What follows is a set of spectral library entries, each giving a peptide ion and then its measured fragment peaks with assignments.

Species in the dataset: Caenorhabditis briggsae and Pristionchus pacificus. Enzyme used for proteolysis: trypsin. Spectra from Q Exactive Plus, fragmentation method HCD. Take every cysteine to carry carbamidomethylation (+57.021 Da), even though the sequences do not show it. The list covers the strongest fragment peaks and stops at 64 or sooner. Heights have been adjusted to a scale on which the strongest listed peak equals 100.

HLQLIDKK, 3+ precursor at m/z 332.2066
69.071 2
70.066 4
72.082 5
74.061 4 y1^2+
79.055 3
84.045 5 imm. Q-17
84.082 15 imm. K-17
86.097 100 imm. L/I
95.086 2
98.985 3
101.072 2 imm. Q
102.055 2
107.050 3
109.102 3
110.072 11 imm. H
115.039 2
118.087 10
119.086 5
120.081 4
121.065 2
123.044 11
123.081 5
129.103 21 y1-18
129.595 8 y2-17^2+
130.086 5 y1-17
133.050 4
136.076 2
137.096 19
138.108 4 y2^2+
141.066 2
144.066 4
147.081 10
147.113 12 y1
157.097 2
158.092 3
165.091 31
169.134 2
171.138 2
175.119 11
176.989 2
183.102 13
187.144 2
199.181 3
200.103 2
200.127 3
223.063 2
223.156 2 a2
226.119 4
244.130 3 int. DK
246.108 3
251.150 8 b2
275.209 9 y2
297.133 3
313.187 2
314.156 2
314.189 2
326.531 2 precursor-17^3+
361.199 10 b3-18
379.209 11 b3
390.235 10 y3
475.267 2 b4-17
492.294 8 b4
503.319 4 y4
548.349 2
Assignment confidence: 0.99

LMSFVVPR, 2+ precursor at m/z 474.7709
70.066 15 imm. P
72.082 38 imm. V
78.269 4
84.081 12
86.097 86 imm. L/I
86.102 4
96.465 7
99.045 4
102.092 4
104.053 8 imm. M
110.072 19
120.081 23 imm. F
128.107 5
129.102 13
130.087 11
136.076 8
143.118 4
147.113 19
162.091 4
169.134 62
171.149 8
173.129 3
175.119 11 y1
201.124 12
207.114 7 int. SF-28
217.137 78 a2
217.158 4
219.147 15 int. FV-28
228.106 3
235.108 5 int. SF
245.132 22 b2
246.182 4
247.146 8 int. FV
251.150 5
255.145 7 y2-17
259.108 3
272.172 10 y2
275.149 4
277.118 43
285.135 5
305.113 13
332.164 4 b3
334.177 4 int. SFV
371.240 12 y3
393.249 6
396.711 7
398.216 5
403.731 8
465.252 6
465.754 6
470.308 22 y4
517.312 8
530.308 9
555.258 8
617.378 15 y5
630.390 7
643.391 15
655.357 18
697.379 6
701.431 17
702.319 5
704.409 100 y6
721.367 9
835.446 12 y7
Assignment confidence: 0.99

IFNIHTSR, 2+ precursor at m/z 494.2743
70.066 8
72.081 10
84.045 9
84.081 5
86.097 100 imm. L/I
87.056 7 imm. N
102.055 14
110.072 6 imm. H
116.983 3
120.081 32 imm. F
129.066 4
129.103 11
130.086 3
136.076 14
147.113 5
155.081 7
173.129 6
175.119 13 y1
183.113 10
200.140 6 int. NI-28
201.124 17
211.108 4
215.139 7
228.134 5 int. NI
229.118 7
233.165 32 a2
240.097 5
243.134 5
250.632 4 y4^2+
261.160 14 b2
262.119 5 int. FN
262.151 3 y2
263.140 6
265.118 3
268.980 6
272.173 6
304.162 5
307.174 4 y5^2+
346.177 14 y3-17
363.199 9 y3
364.193 18 y6^2+
375.203 13 b3
381.196 3
419.208 3
433.204 6
437.730 26 y7^2+
441.242 3
443.214 3
446.235 3
472.326 3
485.760 4 precursor-17^2+
500.258 26 y4
532.275 5
566.274 4
613.343 10 y5
646.316 17
665.338 4
727.386 35 y6
729.342 3
745.381 6
759.401 14
760.393 4
874.449 12 y7
885.416 4
Assignment confidence: 0.99

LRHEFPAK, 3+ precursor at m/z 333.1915
70.066 100 imm. P
70.070 6
72.082 25
74.061 17 y1^2+
84.045 19 imm. E-18
84.082 82 imm. K-17
86.097 57 imm. L/I
96.469 8
98.985 12
101.108 5 imm. K
102.056 37 imm. E
110.072 60 imm. H
112.088 6 imm. R-17
114.092 10
120.081 99 imm. F
129.103 70 y1-18
129.112 5
130.086 43 y1-17
133.986 6
136.076 19
141.102 14 int. PA-28
147.113 56 y1
156.077 16
158.105 16 y3^2+
169.097 17 int. PA
173.129 25
175.119 17
176.989 9
187.108 16
187.144 34
190.132 12
200.140 5 y2-18
201.124 6 y2-17
204.130 19 b3^2+
207.113 5
215.139 5
218.150 23 y2
231.113 8
249.124 5
253.130 10
253.166 8 b2-17
254.653 16
255.113 5
268.651 32 b4^2+
270.192 14 b2
272.172 4
273.035 7
276.660 5
288.029 5
297.945 5
305.104 4
315.203 45 y3
319.181 5
327.186 6 precursor-18^3+
328.188 32
342.185 44 b5^2+
390.711 9 b6^2+
407.252 15 b3
450.282 22
462.270 9 y4
464.253 17
466.246 7
536.294 26 b4
683.361 31 b5
Assignment confidence: 0.99